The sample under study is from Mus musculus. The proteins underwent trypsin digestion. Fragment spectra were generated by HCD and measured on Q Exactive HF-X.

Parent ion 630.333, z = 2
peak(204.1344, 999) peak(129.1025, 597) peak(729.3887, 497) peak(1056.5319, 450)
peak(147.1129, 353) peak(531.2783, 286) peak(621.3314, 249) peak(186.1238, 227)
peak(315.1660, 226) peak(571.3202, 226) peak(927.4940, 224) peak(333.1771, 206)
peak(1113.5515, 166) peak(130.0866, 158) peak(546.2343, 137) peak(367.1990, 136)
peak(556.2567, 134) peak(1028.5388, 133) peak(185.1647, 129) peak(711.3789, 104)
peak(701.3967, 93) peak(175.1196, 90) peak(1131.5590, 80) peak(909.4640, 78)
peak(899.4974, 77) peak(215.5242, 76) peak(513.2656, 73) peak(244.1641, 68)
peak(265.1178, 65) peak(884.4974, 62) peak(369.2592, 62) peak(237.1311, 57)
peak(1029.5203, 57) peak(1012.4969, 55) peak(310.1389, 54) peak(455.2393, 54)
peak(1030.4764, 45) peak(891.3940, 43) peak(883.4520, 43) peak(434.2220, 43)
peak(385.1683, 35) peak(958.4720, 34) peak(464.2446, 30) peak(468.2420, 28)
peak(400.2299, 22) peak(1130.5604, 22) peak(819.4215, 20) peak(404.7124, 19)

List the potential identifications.
VIRSDGTPTEGK
Probability correct: 0.99
Could also be: n/a

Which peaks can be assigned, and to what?
mz,ion
129.1025,y(1)-H2O
130.0866,y(1)-NH3
147.1129,y(1)
185.1647,a(2)
186.1238,y(2)-H2O
204.1344,y(2)
315.1660,y(3)-H2O
333.1771,y(3)
369.2592,b(3)
434.2220,y(4)
455.2393,b(9)-H2O++
464.2446,b(9)++
513.2656,y(5)-H2O
531.2783,y(5)
571.3202,b(5)
621.3314,precursor-H2O++
701.3967,a(7)
711.3789,b(7)-H2O
729.3887,b(7)
899.4974,a(9)
927.4940,b(9)
1028.5388,a(10)
1030.4764,y(10)-NH3
1056.5319,b(10)
1113.5515,b(11)

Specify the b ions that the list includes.
b3, b5, b7, b9, b10 and b11.

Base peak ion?
The signal at m/z 204.1344 is annotated y(2): the last 2 residues (GK), charge 1+.

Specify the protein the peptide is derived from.
THO complex subunit 5 homolog (Thoc5, Q8BKT7), residues 13 to 24.

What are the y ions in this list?
y1, y2, y3, y4 and y5.